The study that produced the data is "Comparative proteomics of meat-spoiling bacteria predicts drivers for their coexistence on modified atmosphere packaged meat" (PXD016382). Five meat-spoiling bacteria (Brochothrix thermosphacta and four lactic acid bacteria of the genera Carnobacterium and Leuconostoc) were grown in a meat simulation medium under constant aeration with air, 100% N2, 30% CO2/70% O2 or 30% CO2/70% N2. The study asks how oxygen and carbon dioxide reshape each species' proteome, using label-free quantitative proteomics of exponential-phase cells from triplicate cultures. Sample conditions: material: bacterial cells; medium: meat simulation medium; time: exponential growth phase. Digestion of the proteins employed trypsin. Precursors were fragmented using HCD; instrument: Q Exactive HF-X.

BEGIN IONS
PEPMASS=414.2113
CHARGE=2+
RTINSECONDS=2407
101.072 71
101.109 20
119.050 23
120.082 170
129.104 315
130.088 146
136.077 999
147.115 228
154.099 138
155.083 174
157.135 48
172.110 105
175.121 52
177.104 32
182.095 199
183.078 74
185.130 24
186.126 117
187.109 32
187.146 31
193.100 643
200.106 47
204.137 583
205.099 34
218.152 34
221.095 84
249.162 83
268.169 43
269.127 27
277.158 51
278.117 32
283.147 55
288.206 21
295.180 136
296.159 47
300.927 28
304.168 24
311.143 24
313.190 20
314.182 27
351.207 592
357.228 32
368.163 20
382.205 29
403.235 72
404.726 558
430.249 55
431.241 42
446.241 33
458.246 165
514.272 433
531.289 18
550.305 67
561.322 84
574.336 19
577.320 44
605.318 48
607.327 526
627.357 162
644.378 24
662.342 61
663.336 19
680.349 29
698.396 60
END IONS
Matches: {"GYGFVT[Formyl]R": "60%"}
What each peak is: 175.121 is y1, 304.168 is y2, 403.235 is y3, 550.305 is y4, 607.327 is y5, 221.095 is b2, 278.117 is b3, 193.100 is a2, 368.163 is int YGF, 120.082 is immonium F, 136.077 is immonium Y